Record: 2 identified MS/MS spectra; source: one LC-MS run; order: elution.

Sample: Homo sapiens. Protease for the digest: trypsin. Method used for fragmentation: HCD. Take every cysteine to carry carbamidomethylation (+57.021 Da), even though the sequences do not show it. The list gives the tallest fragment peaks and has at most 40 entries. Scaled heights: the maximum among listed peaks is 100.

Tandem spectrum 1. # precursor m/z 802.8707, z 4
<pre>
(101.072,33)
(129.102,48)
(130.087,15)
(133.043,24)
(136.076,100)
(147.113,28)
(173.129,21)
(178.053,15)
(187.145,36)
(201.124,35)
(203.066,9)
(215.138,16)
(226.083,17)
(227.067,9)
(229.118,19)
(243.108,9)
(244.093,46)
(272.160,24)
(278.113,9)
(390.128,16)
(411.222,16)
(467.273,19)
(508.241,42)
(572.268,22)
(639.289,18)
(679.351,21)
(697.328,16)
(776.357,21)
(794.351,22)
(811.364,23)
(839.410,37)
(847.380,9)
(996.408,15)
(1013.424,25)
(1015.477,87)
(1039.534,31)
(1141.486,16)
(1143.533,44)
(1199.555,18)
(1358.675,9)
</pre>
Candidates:
1. (+42.01)-M(+15.99)RVQDDGGSDQNYDIVTIGAPAAHCQGFK | high
Intensity explained: 52% | Backbone bonds with an ion: 7 of 28
Annotation:
<pre>
(101.072,33) [imm(Q)]
(129.102,48) [y1-H2O]
(130.087,15) [y1-NH3]
(133.043,24) [imm(C(cam))]
(136.076,100) [imm(Y)]
(147.113,28) [y1]
(173.129,21) [?]
(178.053,15) [?]
(187.145,36) [?]
(201.124,35) [?]
(203.066,9) [?]
(215.138,16) [?]
(226.083,17) [?]
(227.067,9) [?]
(229.118,19) [?]
(243.108,9) [?]
(244.093,46) [?]
(272.160,24) [internal TIG]
(278.113,9) [?]
(390.128,16) [?]
(411.222,16) [?]
(467.273,19) [?]
(508.241,42) [y9²⁺]
(572.268,22) [y11²⁺]
(639.289,18) [y5]
(679.351,21) [y13²⁺]
(697.328,16) [?]
(776.357,21) [y6]
(794.351,22) [?]
(811.364,23) [?]
(839.410,37) [?]
(847.380,9) [y7]
(996.408,15) [?]
(1013.424,25) [?]
(1015.477,87) [y9]
(1039.534,31) [?]
(1141.486,16) [?]
(1143.533,44) [y11]
(1199.555,18) [?]
(1358.675,9) [?]
</pre>

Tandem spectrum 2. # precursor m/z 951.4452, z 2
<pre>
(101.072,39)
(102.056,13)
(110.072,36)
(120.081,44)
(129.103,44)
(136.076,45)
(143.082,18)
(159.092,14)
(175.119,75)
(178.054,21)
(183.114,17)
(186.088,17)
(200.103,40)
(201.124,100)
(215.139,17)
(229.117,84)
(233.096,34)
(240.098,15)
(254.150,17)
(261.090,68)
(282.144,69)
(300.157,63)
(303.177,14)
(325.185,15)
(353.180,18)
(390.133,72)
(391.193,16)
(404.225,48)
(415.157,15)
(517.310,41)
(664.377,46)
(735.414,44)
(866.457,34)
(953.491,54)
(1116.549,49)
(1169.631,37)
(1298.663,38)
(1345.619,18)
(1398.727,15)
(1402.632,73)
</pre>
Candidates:
1. EVAAQGNDYSMAFLTQR selected as M+1 | high
Intensity explained: 70% | Backbone bonds with an ion: 13 of 16
Annotation:
<pre>
(101.072,39) [imm(Q)]
(102.056,13) [a1]
(110.072,36) [?]
(120.081,44) [imm(F)]
(129.103,44) [?]
(136.076,45) [imm(Y)]
(143.082,18) [internal AA]
(159.092,14) [?]
(175.119,75) [y1]
(178.054,21) [?]
(183.114,17) [?]
(186.088,17) [internal QG]
(200.103,40) [internal AQ]
(201.124,100) [a2]
(215.139,17) [internal LT]
(229.117,84) [b2]
(233.096,34) [?]
(240.098,15) [?]
(254.150,17) [?]
(261.090,68) [?]
(282.144,69) [b3-H2O]
(300.157,63) [b3]
(303.177,14) [y2]
(325.185,15) [?]
(353.180,18) [b4-H2O]
(390.133,72) [?]
(391.193,16) [?]
(404.225,48) [y3]
(415.157,15) [internal QGND]
(517.310,41) [y4]
(664.377,46) [y5]
(735.414,44) [y6]
(866.457,34) [y7]
(953.491,54) [y8]
(1116.549,49) [y9]
(1169.631,37) [?]
(1298.663,38) [?]
(1345.619,18) [y11]
(1398.727,15) [?]
(1402.632,73) [y12]
</pre>